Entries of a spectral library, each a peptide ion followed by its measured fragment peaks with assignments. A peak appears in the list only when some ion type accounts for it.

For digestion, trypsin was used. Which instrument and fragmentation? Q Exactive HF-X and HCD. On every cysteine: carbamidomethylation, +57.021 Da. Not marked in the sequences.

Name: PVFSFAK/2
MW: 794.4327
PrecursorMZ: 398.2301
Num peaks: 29
101.11 12 Imm-K
120.08 192 Imm-F
129.10 217 y(1)-H2O+
130.09 149 y(1)-NH3+
147.11 226 y(1)+
169.14 999 a(2)+
197.13 300 b(2)+
200.14 42 y(2)-H2O+
207.12 20 internal FS-CO
217.10 15 internal FS-H2O
218.15 182 y(2)+
219.12 17 internal FA
235.11 59 internal FS
247.15 29 internal VF
306.15 42 internal SFA
316.17 25 internal VFS-H2O
334.18 21 internal VFS
344.20 38 b(3)+
364.17 113 internal FSF-H2O
365.22 130 y(3)+
382.18 79 internal FSF
413.22 44 b(4)-H2O+
431.24 38 b(4)+
452.26 152 y(4)+
453.22 45 internal FSFA
560.30 23 b(5)-H2O+
581.32 38 y(5)-H2O+
599.33 723 y(5)+
698.40 385 y(6)+
P(correct): 99%

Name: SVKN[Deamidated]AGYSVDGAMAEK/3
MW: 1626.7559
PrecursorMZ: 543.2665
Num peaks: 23
102.06 277 Imm-E
104.05 84 Imm-M
129.10 999 y(1)-H2O+
130.09 89 y(1)-NH3+
136.08 889 Imm-Y
147.11 168 y(1)+
159.12 382 a(2)+
187.11 147 b(2)+
244.10 95 internal N[Deamidated]AG
258.15 84 y(2)-H2O+
276.16 91 y(2)+
315.21 76 b(3)+
347.19 193 y(3)+
372.19 131 internal KN[Deamidated]AG
478.24 126 y(4)+
558.30 86 b(6)+
606.30 359 y(6)+
703.32 66 y(7)-H2O+
721.33 765 y(7)+
790.38 157 b(8)-H2O+
808.39 122 b(8)+
820.40 132 y(8)+
907.43 95 y(9)+
P(correct): 95%

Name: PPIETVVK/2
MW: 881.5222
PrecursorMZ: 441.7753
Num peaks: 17
102.06 127 Imm-E
129.10 999 y(1)-H2O+
130.09 539 y(1)-NH3+
147.12 767 y(1)+
215.14 120 y(4)-NH3++
246.18 156 y(2)+
340.19 99 internal PIE
393.25 647 y(7)++
437.25 115 b(4)+
538.30 179 b(5)+
575.35 171 y(5)+
609.37 78 a(6)+
619.35 124 b(6)-H2O+
637.37 328 b(6)+
688.44 176 y(6)+
736.44 123 b(7)+
785.49 580 y(7)+
P(correct): 98%

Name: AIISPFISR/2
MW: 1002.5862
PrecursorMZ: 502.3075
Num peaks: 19
120.08 265 Imm-F
157.14 999 a(2)+
173.13 74 internal IS-CO
175.12 115 y(1)+
185.13 579 b(2)+
199.18 82 internal II-CO
201.13 174 internal IS
227.18 40 internal II
245.13 49 internal PF
262.15 44 y(2)+
298.22 101 b(3)+
310.19 445 y(5)++
353.71 50 y(6)++
375.24 56 y(3)+
385.25 44 b(4)+
522.31 87 y(4)+
619.36 689 y(5)+
706.40 822 y(6)+
819.48 881 y(7)+
P(correct): 99%